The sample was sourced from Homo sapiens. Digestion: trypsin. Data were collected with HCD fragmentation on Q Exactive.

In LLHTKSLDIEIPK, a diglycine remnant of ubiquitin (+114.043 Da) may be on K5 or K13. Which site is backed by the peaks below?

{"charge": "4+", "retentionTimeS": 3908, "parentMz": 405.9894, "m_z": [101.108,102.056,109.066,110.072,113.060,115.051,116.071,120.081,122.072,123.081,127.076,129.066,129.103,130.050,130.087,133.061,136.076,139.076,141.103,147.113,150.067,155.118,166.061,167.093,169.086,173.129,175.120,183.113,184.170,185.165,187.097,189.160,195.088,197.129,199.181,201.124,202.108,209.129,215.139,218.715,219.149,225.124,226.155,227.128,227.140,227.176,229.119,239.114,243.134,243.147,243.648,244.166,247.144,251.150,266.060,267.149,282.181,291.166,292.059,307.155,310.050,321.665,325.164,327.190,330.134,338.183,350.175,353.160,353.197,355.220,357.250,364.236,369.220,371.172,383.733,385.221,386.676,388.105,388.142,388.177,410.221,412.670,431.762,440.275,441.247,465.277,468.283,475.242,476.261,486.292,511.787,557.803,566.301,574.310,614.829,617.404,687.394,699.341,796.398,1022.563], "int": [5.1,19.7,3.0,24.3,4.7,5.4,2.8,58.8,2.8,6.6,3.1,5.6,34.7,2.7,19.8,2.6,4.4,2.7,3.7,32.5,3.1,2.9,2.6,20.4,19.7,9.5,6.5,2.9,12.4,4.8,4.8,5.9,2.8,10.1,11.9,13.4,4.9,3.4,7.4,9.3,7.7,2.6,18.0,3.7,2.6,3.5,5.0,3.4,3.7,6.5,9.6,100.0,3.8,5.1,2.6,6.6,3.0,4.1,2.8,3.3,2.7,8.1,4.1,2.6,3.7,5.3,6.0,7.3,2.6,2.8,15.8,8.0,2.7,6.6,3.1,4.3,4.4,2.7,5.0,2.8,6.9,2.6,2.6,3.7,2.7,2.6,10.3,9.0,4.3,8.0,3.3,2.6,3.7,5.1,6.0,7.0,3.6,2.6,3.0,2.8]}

Assigned site K5: LLHTK[GG]SLDIEIPK. The observation of y1 at 147.113, y2 at 244.166 and y3 at 357.250 is consistent with K5 and inconsistent with K13.

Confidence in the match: confident
Fragment matches: 101.108 Imm-K; 102.056 Imm-E; 110.072 Imm-H; 129.103 y1-H2O; 130.087 y1-NH3; 147.113 y1; 199.181 a2; 226.155 y2-H2O; 227.140 y2-NH3; 227.176 b2; 243.648 y4²⁺; 244.166 y2; 357.250 y3; 364.236 b3; 465.277 b4; 468.283 y4-H2O; 486.292 y4; 511.787 b8²⁺; 1022.563 b8